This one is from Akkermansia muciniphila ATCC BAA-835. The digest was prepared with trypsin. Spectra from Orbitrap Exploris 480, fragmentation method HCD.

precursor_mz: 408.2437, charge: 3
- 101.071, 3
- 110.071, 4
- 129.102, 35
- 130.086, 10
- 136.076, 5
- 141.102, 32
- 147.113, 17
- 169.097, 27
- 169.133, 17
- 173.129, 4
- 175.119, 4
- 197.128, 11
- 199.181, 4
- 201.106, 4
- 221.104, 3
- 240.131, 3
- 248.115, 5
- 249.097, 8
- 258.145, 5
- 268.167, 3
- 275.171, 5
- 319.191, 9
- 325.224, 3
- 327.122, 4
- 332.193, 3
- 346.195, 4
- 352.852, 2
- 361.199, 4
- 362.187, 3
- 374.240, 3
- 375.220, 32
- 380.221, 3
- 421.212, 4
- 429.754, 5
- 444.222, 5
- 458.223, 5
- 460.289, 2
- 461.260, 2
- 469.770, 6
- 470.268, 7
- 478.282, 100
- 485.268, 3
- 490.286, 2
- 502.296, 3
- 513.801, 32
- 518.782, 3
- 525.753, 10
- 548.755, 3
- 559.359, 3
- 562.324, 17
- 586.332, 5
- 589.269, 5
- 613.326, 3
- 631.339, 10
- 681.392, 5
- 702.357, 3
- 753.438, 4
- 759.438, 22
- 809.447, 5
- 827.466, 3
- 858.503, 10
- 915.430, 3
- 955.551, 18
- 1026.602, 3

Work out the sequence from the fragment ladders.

The 3+ precursor at m/z 408.2437 corresponds to a neutral mass of 1221.709 Da.

The y series is read from the C-terminus and starts from water plus a proton (19.018):
y1 147.113: +128.095 = K
y2 275.171: +128.058 = Q
y3 374.240: +99.069 = V
y4 502.296: +128.056 = Q
y5 631.339: +129.043 = E
y6 759.438: +128.099 = K
y7 858.503: +99.065 = V
y8 955.551: +97.048 = P
y9 1026.602: +71.051 = A
Gap from the last y ion to MH+: 196.11 = tentatively P + V, order unknown

b ladder, starting at 1.007 for a proton, read from the N-terminus:
b2 197.128: +196.121 = tentatively P + V, order unknown
b3 268.167: +71.039 = A

Reading, N- to C-terminus: <196.121>APVKEQVQK (unresolved stretches are given as masses).

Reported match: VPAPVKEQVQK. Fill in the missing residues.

VP weighs 196.121, for the gap of 196.121.
Calculated mass 1221.708 Da; observed 1221.709 Da.

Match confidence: almost certain, 99%
What each peak is:
101.071	imm(Q)
129.102	y1-H2O+
130.086	y1-NH3+
141.102	PA-CO internal
147.113	y1+
169.097	PA internal
169.133	a2+
197.128	b2+
258.145	y2-NH3+
268.167	b3+
275.171	y2+
319.191	y8+++
325.224	PVK internal
374.240	y3+
375.220	y10+++
380.221	y6++
429.754	y7++
469.770	y8-NH3++
470.268	y8-NH3++ isotope
478.282	y8++
485.268	y4-NH3+
502.296	y4+
513.801	y9++
562.324	y10++
613.326	y5-H2O+
631.339	y5+
681.392	PVKEQV internal
759.438	y6+
858.503	y7+
955.551	y8+
1026.602	y9+